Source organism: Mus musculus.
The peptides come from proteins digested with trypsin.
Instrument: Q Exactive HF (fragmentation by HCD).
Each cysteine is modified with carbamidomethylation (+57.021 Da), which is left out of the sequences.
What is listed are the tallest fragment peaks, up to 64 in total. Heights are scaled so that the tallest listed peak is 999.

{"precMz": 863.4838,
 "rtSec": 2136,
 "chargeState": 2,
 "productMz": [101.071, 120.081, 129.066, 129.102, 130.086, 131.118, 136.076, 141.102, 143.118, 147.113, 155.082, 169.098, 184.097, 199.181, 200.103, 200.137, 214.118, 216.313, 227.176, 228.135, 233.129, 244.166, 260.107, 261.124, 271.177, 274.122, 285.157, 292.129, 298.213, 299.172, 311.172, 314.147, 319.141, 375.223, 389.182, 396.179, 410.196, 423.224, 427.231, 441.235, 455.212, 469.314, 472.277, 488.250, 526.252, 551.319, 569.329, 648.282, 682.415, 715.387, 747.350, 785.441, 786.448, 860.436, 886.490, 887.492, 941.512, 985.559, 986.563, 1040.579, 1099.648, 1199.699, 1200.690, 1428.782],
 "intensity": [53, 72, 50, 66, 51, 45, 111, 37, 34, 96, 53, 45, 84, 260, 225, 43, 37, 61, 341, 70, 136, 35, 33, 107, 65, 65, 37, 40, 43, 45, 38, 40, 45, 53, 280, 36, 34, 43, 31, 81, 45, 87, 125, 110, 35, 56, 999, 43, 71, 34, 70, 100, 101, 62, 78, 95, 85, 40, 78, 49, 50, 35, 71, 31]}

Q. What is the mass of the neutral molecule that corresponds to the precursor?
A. With 1.00728 as the proton mass, (m/z − 1.00728) × 2 = 1724.953 Da.

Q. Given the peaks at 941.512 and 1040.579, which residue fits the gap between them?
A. The spacing of 99.067 matches valine (V), whose residue mass is 99.068.

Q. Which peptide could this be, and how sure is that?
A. LLAPYQVCVIPPK[Succinyl]K
Confidence in the match: confident

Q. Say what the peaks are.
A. 101.071: Imm-Q, 129.102: y1-H2O, 130.086: y1-NH3, 136.076: Imm-Y, 141.102: internal AP-CO, 147.113: y1, 169.098: internal AP, 199.181: a2, 227.176: b2, 228.135: internal QV, 233.129: internal PY-CO, 260.107: internal VC, 261.124: internal PY, 292.129: internal YQ, 298.213: b3, 375.223: y2, 389.182: internal PYQ, 423.224: internal PPK[Succinyl], 472.277: y3, 488.250: internal PYQV, 551.319: y4-H2O, 569.329: y4, 648.282: internal PYQVC, 682.415: y5, 747.350: internal PYQVCV, 941.512: y7, 1040.579: y8

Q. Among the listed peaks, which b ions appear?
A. b2 and b3.

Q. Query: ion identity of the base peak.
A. m/z 569.329 is assigned as y4, that is, the last 4 residues (PPKK), charge 1+.